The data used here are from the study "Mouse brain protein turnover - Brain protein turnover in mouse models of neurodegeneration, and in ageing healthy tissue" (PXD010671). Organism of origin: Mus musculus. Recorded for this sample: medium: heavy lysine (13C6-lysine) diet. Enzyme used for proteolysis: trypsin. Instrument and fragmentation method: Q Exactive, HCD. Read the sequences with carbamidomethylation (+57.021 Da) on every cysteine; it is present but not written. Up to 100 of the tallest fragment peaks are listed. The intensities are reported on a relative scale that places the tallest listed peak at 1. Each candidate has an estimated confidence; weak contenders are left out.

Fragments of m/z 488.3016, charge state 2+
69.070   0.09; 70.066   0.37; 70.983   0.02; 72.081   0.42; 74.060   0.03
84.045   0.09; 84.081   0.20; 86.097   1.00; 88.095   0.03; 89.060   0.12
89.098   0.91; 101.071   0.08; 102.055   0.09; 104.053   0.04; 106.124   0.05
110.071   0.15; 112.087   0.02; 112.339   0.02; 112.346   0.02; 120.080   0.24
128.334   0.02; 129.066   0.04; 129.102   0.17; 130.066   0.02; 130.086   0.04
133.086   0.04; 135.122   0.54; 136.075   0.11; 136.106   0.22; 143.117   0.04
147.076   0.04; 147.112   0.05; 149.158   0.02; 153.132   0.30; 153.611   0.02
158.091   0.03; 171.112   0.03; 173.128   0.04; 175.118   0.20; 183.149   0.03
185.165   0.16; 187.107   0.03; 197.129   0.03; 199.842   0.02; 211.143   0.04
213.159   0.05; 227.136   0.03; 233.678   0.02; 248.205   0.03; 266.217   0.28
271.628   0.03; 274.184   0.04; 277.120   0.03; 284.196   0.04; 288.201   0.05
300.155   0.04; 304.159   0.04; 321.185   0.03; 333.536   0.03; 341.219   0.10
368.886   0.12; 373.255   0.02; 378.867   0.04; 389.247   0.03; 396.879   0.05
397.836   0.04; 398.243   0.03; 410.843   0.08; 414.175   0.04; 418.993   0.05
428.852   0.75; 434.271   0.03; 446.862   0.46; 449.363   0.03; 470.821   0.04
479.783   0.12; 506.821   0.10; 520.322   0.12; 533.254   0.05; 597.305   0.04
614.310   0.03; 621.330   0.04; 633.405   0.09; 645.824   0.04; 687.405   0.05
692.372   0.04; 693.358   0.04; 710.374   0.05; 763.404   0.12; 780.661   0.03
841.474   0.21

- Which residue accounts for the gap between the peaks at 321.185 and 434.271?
  Here the gap is 113.086, a match for leucine or isoleucine (L/I) with its residue mass of 113.084.

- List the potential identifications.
  K[Label:13C(6)]GEIFELK[Label:13C(6)]
Assignment confidence: confident, 99%

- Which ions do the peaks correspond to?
  153.13 = y1 +K[Label:13C(6)]; 266.22 = y2 +L; 841.47 = y7; 321.19 = b3 +K[Label:13C(6)]GE; 434.27 = b4 +I; 710.37 = b6 +FE; 135.12 = y1-H2O; 136.11 = y1-NH3; 248.21 = y2-H2O; 175.12 = b2-NH3; 304.16 = b3-NH3; 692.37 = b6-H2O; 693.36 = b6-NH3; 479.78 = prec-NH3²⁺; 300.16 = GEI internal; 84.05 = imm E-H2O; 86.10 = imm L/I; 102.06 = imm E; 120.08 = imm F

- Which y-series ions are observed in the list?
  y1, y2 and y7.

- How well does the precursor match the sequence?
  theoretical_mz=488.2992; error=+4.8 ppm.

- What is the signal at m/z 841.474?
  At m/z 841.474: y7, corresponding to the last 7 residues (GEIFELK), charge 1+.

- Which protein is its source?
  AP-1 complex subunit beta-1 (Ap1b1, O35643), residues 12 to 19; number of other genes with the same peptide: 1.